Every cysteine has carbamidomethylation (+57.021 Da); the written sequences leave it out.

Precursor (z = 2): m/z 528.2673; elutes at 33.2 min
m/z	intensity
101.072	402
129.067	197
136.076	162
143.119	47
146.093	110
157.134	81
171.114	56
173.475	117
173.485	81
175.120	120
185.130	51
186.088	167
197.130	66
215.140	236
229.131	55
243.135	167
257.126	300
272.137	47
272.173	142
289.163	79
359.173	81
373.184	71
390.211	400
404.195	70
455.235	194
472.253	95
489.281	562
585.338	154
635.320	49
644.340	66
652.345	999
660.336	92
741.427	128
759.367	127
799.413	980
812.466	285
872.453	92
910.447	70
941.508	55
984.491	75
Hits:
  AGQFYVTNR - 99%
Modifications: none
Chemical formula: C47H70N14O14
Monoisotopic mass: 1054.5196 Da
Explained intensity: 69%
Cleavages seen: 8 of 8
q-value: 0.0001
Peak identities: y5 652.345, y6 799.413, y4 489.281, a2 101.072, y3 390.211, b3 257.126, b2 129.067, y7-H2O^2 455.235, internal GQ 186.088, Imm-Y 136.076, y1 175.120, y4-NH3 472.253, y2 289.163, y8 984.491, y3-NH3 373.184, y7-NH3 910.447, b4 404.195, a3 229.131, y5-NH3 635.320, y2-NH3 272.137

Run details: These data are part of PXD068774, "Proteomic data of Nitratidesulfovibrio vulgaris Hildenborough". Sample origin: Nitratidesulfovibrio vulgaris str. Hildenborough. Sample conditions: strain: Hildenborough DSM 644; material: whole cell pellet; treatment: no sulfamethoxazole; dose: 0 µM; medium: hydrogen, acetate, sulfate; time: day 31, late stationary phase; extract: tryptic digest of crude extract. Proteolysis was carried out with trypsin. Acquisition: HCD on Orbitrap Fusion.